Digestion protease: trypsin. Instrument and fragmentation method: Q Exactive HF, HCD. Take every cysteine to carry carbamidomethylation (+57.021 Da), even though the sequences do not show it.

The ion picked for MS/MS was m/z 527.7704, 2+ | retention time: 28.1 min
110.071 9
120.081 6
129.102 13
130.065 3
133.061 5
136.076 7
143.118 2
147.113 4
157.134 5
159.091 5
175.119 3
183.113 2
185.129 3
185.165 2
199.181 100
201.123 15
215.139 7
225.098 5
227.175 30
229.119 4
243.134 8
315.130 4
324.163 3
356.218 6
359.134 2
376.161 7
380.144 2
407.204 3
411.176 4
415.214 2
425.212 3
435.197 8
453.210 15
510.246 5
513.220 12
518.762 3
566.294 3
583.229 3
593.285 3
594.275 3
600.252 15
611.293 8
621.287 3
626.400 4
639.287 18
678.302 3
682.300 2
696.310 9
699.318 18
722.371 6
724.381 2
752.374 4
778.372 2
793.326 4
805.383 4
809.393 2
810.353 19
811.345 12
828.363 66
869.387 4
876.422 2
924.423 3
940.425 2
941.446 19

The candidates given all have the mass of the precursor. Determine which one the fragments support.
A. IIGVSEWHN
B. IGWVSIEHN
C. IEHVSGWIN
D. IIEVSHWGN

D, i.e. IIEVSHWGN.

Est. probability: 99%
Peak annotations:
- imm(H), 110.071
- y1, 133.061
- imm(W), 159.091
- a2, 199.181
- internal-EV-CO, 201.123
- internal-IE-CO, 215.139
- internal-SH, 225.098
- b2, 227.175
- internal-EV, 229.119
- internal-IE, 243.134
- b3, 356.218
- y3-NH3, 359.134
- y3, 376.161
- internal-SHW, 411.176
- internal-EVSH, 453.210
- internal-VSHW, 510.246
- y4, 513.220
- precursor-H2O++, 518.762
- y5-NH3, 583.229
- y5, 600.252
- y6-NH3, 682.300
- y6, 699.318
- y7-H2O, 810.353
- y7, 828.363
- y8-NH3, 924.423
- y8, 941.446